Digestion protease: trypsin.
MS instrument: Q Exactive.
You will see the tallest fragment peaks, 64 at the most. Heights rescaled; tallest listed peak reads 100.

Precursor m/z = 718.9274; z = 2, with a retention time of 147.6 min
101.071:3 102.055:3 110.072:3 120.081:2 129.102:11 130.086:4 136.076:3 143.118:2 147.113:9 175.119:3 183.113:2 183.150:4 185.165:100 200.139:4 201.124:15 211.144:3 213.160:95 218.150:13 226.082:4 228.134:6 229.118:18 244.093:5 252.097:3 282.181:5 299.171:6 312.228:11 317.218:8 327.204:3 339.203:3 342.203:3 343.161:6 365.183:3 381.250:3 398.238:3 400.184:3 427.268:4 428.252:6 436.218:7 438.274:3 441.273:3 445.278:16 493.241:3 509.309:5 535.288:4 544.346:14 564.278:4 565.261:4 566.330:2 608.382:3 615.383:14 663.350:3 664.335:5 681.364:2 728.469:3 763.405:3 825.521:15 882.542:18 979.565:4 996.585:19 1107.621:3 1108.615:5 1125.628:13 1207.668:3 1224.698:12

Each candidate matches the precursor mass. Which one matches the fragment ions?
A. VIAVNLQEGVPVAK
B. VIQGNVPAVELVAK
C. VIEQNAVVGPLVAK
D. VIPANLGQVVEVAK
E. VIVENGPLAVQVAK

The answer is E. Compare the matched b and y ions: 5 for A, 6 for B, 6 for C, 7 for D and 15 for E.

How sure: 99%
Marked peaks:
- 101.071: immonium Q
- 102.055: immonium E
- 129.102: y1-H2O
- 130.086: y1-NH3
- 147.113: y1
- 183.150: int. PL-CO
- 185.165: a2
- 200.139: y2-H2O
- 201.124: y2-NH3
- 211.144: int. PL
- 213.160: b2
- 218.150: y2
- 226.082: int. EN-H2O
- 228.134: int. VQ
- 229.118: int. VE
- 244.093: int. EN
- 282.181: int. PLA
- 299.171: int. AVQ
- 312.228: b3
- 317.218: y3
- 327.204: int. VQV
- 339.203: int. GPLA
- 342.203: int. IVE
- 343.161: int. VEN
- 381.250: int. PLAV
- 398.238: int. AVQV
- 400.184: int. VENG
- 427.268: y4-H2O
- 428.252: y4-NH3
- 441.273: b4
- 445.278: y4
- 509.309: int. PLAVQ
- 544.346: y5
- 608.382: int. PLAVQV
- 615.383: y6
- 728.469: y7
- 825.521: y8
- 882.542: y9
- 979.565: y10-NH3
- 996.585: y10
- 1107.621: y11-H2O
- 1125.628: y11
- 1207.668: y12-NH3
- 1224.698: y12